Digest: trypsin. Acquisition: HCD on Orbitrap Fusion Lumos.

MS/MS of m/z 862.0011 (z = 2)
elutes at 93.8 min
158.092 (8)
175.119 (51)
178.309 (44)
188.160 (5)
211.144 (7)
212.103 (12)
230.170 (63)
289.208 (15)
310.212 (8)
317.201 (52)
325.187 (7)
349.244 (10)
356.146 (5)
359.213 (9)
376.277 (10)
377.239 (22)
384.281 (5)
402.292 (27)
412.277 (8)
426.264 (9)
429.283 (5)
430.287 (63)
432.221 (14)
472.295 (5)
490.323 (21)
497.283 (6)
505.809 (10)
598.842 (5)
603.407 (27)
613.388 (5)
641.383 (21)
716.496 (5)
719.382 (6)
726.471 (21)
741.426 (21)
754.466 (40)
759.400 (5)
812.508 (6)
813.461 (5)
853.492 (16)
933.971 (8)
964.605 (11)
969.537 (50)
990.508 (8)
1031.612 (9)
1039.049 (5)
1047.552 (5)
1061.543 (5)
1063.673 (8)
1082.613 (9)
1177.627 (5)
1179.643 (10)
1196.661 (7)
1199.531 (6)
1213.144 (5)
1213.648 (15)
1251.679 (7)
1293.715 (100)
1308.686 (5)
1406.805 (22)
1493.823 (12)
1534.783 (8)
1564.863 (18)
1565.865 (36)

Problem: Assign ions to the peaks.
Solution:
ion	m/z
y1 +R	175.12
y4 +DAA	432.22
y7 +VVE	759.40
y9 +PL	969.54
y10 +L	1082.61
y11 +N	1196.66
y12 +P	1293.72
b1 +[TMT6plex]-S	317.20
b2 +L	430.29
b4 +PN	641.38
b5 +L	754.47
b7 +PL	964.61
b8 +V	1063.67
b11 +VED	1406.81
y1-NH3	158.09
y11-NH3	1179.64
b2-H2O	412.28
a1	289.21
a2	402.29
a4	613.39
a5	726.47
prec-NH3^2	853.49
internal LP	211.14
internal PN	212.10
internal PLV	310.21
internal LPN	325.19
intact tag	230.17

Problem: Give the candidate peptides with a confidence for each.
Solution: [TMT6plex]-SLPNLPLVVEDAAR
ID confidence: 0.99

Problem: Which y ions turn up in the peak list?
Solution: y1, y4, y7, y9, y10, y11 and y12.

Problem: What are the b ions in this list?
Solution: b1, b2, b4, b5, b7, b8 and b11.

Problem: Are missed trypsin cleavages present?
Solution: None were missed.